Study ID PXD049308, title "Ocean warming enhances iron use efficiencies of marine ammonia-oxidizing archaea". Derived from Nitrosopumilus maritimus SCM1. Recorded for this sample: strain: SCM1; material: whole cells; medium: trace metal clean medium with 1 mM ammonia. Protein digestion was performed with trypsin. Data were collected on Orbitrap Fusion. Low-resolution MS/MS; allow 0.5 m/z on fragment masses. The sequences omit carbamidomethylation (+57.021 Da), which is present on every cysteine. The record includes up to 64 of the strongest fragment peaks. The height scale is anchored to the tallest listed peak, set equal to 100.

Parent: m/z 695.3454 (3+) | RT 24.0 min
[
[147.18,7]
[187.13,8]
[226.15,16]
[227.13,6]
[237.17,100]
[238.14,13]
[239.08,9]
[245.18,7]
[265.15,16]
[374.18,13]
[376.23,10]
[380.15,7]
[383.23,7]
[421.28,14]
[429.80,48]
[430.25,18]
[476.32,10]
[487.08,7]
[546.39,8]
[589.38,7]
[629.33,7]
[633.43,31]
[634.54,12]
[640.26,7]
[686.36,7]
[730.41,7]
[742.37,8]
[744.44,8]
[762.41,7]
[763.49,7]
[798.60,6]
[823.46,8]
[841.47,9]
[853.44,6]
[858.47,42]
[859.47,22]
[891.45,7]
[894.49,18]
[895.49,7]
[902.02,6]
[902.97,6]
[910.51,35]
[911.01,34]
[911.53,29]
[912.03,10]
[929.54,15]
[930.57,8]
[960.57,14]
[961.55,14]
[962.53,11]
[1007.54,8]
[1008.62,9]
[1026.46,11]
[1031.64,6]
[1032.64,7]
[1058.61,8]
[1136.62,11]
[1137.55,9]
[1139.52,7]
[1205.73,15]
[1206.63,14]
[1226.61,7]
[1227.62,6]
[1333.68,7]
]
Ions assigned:
| m/z | ion |
|---|---|
| 147.18 | y1 |
| 237.17 | a2 |
| 245.18 | y4(2+) |
| 265.15 | b2 |
| 376.23 | y3 |
| 380.15 | b3 |
| 429.80 | y8(2+) |
| 546.39 | y5 |
| 633.43 | y6 |
| 634.54 | y6 isotope |
| 744.44 | y7-NH3 |
| 798.60 | b14(2+) |
| 841.47 | y8-NH3 |
| 853.44 | y15(2+) |
| 858.47 | y8 |
| 859.47 | y8 isotope |
| 910.51 | y16(2+) |
| 929.54 | y9 |
| 930.57 | y9 isotope |
| 960.57 | b17-H2O(2+) |
| 1026.46 | b8 |
| 1058.61 | y10 |
| 1205.73 | y11 |
| 1206.63 | y11 isotope |
| 1226.61 | b10 |
| 1227.62 | b10 isotope |
| 1333.68 | y12 |
Leading candidate: TYDEELKFEAPQSGLTQK [firm]
Modifications: none; Molecular formula: C92H142N22O33; Calculated monoisotopic mass: 2083.0110 Da; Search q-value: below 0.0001; Source protein: Uncharacterized protein (Nmar_1185, A9A5S6); Protein positions: 166-183; Species: Nitrosopumilus maritimus; Stretches of unproven order: T1-Y2, E4-L6, P11-Q12, T16-Q17